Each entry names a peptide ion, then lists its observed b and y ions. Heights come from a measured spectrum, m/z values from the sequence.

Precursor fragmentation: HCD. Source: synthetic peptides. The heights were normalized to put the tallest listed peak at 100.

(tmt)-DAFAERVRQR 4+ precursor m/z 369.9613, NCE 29
175.119 = 17.00 y1
230.143 = 1.00 y3^2
238.821 = 34.01 y5^3
279.677 = 7.00 y4^2
281.835 = 2.00 y6^3
303.178 = 5.00 y2
305.514 = 7.00 y7^3
345.197 = 60.99 b1
354.537 = 9.00 y8^3
357.728 = 4.00 y5^2
378.216 = 100.00 y9^3
392.223 = 17.00 b8^3
416.234 = 87.99 b2
422.249 = 6.00 y6^2
434.909 = 8.00 b9^3
457.768 = 22.00 y7^2
460.245 = 4.00 b6^2
531.302 = 5.00 y8^2
563.303 = 14.00 b3
566.820 = 6.00 y9^2
634.340 = 2.00 b4
763.382 = 2.00 b5

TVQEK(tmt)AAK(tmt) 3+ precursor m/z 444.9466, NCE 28
201.123 = 16.00 b2
329.182 = 3.00 b3
376.276 = 18.99 y1
408.245 = 3.00 b5^2
438.308 = 22.00 y4^2
443.763 = 4.00 b6^2
447.313 = 26.00 y2
458.225 = 1.00 b4
502.829 = 35.01 y5^2
518.350 = 29.00 y3
566.858 = 100.00 y6^2

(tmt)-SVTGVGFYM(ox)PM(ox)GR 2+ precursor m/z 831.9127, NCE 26
175.119 = 33.01 y1
232.140 = 9.00 y2
317.202 = 74.02 b1
416.271 = 100.00 b2
476.229 = 31.01 y4
517.318 = 60.99 b3
574.340 = 37.01 b4
623.264 = 10.00 y5
673.408 = 99.02 b5
730.430 = 33.01 b6
877.498 = 52.00 b7
933.396 = 8.00 y7
990.417 = 38.99 y8
1040.561 = 50.00 b8
1146.507 = 25.00 y10
1187.597 = 79.98 b9
1247.555 = 30.00 y11
1346.623 = 18.01 y12
1488.706 = 9.00 b12

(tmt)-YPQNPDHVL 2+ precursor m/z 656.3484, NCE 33
231.170 = 4.00 y2
368.229 = 11.00 y3
393.234 = 23.00 b1
490.286 = 1.00 b2
541.267 = 100.00 b7^2
580.309 = 6.00 y5
590.801 = 25.00 b8^2
618.345 = 12.00 b3
694.352 = 1.00 y6
732.388 = 31.01 b4
829.441 = 1.00 b5
919.463 = 4.00 y8
944.468 = 50.98 b6
1081.526 = 2.00 b7

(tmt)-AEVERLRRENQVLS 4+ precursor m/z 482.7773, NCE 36
106.050 = 18.01 y1
219.134 = 6.00 y2
301.207 = 6.00 b1
407.735 = 3.00 b5^2
413.921 = 12.00 b8^3
424.249 = 3.00 y10^3
430.250 = 17.00 b2
456.935 = 2.00 b9^3
467.264 = 1.00 y11^3
494.949 = 34.01 b10^3
500.286 = 4.00 y12^3
529.318 = 14.00 b3
537.636 = 100.00 b11^3
542.327 = 3.00 b7^2
560.304 = 4.00 y5
570.658 = 37.99 b12^3
608.353 = 8.00 b13^3
658.361 = 5.00 b4
700.392 = 3.00 y11^2

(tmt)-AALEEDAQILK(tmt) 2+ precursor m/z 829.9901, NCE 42
301.207 = 87.99 b1
372.244 = 100.00 b2
376.276 = 72.02 y1
485.328 = 45.00 b3
489.360 = 42.99 y2
602.444 = 16.00 y3
614.371 = 38.99 b4
730.502 = 6.00 y4
743.414 = 15.00 b5
801.540 = 13.00 y5
858.441 = 54.98 b6
916.567 = 3.00 y6
929.478 = 21.00 b7
1045.609 = 3.00 y7
1057.536 = 24.00 b8
1170.620 = 5.00 b9
1174.652 = 2.00 y8
1283.704 = 1.00 b10
1287.736 = 1.00 y9

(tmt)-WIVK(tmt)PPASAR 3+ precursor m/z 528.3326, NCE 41
175.119 = 75.98 y1
246.156 = 5.00 y2
251.143 = 2.00 y5^2
299.669 = 4.00 y6^2
333.188 = 4.00 y3
404.225 = 3.00 y4
416.250 = 52.00 b1
478.298 = 14.00 y7^2
493.334 = 77.98 b4^2
501.278 = 15.00 y5
527.832 = 20.00 y8^2
529.334 = 43.99 b2
541.860 = 6.00 b5^2
584.374 = 26.00 y9^2
598.331 = 100.00 y6
625.905 = 14.00 b7^2
628.402 = 27.00 b3
669.421 = 13.00 b8^2
955.589 = 12.00 y7
1054.657 = 13.00 y8
1167.741 = 7.00 y9

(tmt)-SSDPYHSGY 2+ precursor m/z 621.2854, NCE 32
182.081 = 5.00 y1
239.103 = 2.00 y2
326.135 = 2.00 y3
404.234 = 2.00 b2
458.722 = 23.00 b6^2
463.194 = 17.00 y4
502.238 = 18.99 b7^2
519.261 = 91.02 b3
530.748 = 8.00 b8^2
616.314 = 12.00 b4
626.257 = 2.00 y5
723.310 = 17.00 y6
779.377 = 100.00 b5
916.436 = 6.00 b6

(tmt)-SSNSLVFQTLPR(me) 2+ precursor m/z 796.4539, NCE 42
189.135 = 23.00 y1
286.187 = 26.00 y2
317.202 = 25.00 b1
399.271 = 9.00 y3
404.234 = 12.00 b2
500.319 = 5.00 y4
518.277 = 23.00 b3
605.309 = 66.99 b4
628.378 = 5.00 y5
718.393 = 100.00 b5
775.446 = 10.00 y6
817.462 = 87.99 b6
874.515 = 9.00 y7
964.530 = 26.00 b7
987.599 = 3.00 y8
1074.631 = 6.00 y9
1092.589 = 15.00 b8
1188.674 = 3.00 y10
1193.636 = 5.00 b9
1275.706 = 4.00 y11

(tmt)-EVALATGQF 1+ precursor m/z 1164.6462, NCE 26
359.213 = 13.00 b1
452.214 = 2.00 y4
458.281 = 29.00 b2
529.318 = 49.00 b3
636.335 = 3.00 y6
642.402 = 79.00 b4
707.372 = 3.00 y7
713.440 = 100.00 b5
806.441 = 4.00 y8
814.487 = 68.02 b6
871.509 = 31.01 b7
999.567 = 75.98 b8